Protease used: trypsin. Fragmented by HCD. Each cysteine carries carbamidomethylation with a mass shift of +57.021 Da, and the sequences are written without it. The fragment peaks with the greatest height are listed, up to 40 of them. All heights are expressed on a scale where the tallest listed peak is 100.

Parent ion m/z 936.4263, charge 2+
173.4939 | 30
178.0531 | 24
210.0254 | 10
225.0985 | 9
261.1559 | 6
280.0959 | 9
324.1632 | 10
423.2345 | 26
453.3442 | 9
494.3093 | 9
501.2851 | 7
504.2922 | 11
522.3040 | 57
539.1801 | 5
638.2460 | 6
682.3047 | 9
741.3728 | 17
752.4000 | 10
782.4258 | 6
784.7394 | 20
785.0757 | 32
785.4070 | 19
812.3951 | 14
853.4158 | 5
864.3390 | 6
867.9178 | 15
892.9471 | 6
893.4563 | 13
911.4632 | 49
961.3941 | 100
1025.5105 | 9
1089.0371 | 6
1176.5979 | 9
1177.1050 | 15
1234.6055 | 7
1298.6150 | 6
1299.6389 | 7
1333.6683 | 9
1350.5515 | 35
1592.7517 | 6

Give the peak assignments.
  280.0959 y2 +CT
  539.1801 y5 +GSD
  638.2460 y6 +V
  864.3390 y8 +PE
  961.3941 y9 +P
  1350.5515 y12 +PYE
  225.0985 b2 +HS
  324.1632 b3 +V
  423.2345 b4 +V
  522.3040 b5 +V
  782.4258 b7 +PY
  911.4632 b8 +E
  1234.6055 b11 +PPE
  1333.6683 b12 +V
  1592.7517 b15 +GSD
  504.2922 b5-H2O
  893.4563 b8-H2O
  494.3093 a5

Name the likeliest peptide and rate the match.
{"HSVVVPYEPPEVGSDCT": "near certain"}